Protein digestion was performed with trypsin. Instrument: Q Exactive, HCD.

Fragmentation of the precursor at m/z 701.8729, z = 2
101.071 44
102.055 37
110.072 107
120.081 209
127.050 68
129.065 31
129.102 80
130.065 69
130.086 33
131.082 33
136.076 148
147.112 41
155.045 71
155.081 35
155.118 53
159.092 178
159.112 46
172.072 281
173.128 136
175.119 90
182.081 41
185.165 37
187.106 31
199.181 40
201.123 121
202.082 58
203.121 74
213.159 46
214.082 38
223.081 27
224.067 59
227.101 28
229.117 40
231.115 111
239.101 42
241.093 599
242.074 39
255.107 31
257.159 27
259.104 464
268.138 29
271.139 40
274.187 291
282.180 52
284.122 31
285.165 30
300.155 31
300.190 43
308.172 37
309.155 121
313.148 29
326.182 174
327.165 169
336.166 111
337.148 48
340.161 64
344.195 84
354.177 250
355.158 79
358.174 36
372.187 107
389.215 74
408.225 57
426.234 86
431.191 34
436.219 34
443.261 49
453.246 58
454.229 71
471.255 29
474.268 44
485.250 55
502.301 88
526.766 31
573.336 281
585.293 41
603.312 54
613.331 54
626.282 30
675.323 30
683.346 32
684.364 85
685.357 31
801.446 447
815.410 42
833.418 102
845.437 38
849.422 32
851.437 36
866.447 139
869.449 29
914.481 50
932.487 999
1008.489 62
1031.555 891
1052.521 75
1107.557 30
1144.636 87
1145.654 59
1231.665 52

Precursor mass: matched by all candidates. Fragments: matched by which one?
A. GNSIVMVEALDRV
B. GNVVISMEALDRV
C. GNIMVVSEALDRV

Select A (GNSIVMVEALDRV). Number of matched b and y ions: 13 for A, 8 for B and 6 for C.

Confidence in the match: 0.99
Peak annotations: 102.055 -> imm. E; 155.045 -> b2-NH3; 172.072 -> b2; 173.128 -> int(SI-CO); 185.165 -> int(IV-CO); 201.123 -> int(SI); 202.082 -> int(NS); 203.121 -> int(VM-CO); 213.159 -> int(IV); 229.117 -> int(VE); 231.115 -> int(VM); 241.093 -> b3-H2O; 242.074 -> b3-NH3; 257.159 -> y2-NH3; 259.104 -> b3; 274.187 -> y2; 282.180 -> int(SIV-H2O); 300.155 -> int(VEA); 300.190 -> int(SIV); 344.195 -> a4; 354.177 -> b4-H2O; 355.158 -> b4-NH3; 372.187 -> b4; 389.215 -> y3; 443.261 -> a5; 453.246 -> b5-H2O; 454.229 -> b5-NH3; 471.255 -> b5; 502.301 -> y4; 573.336 -> y5; 684.364 -> y6-H2O; 685.357 -> y6-NH3; 801.446 -> y7; 914.481 -> y8-H2O; 932.487 -> y8; 1031.555 -> y9; 1144.636 -> y10; 1231.665 -> y11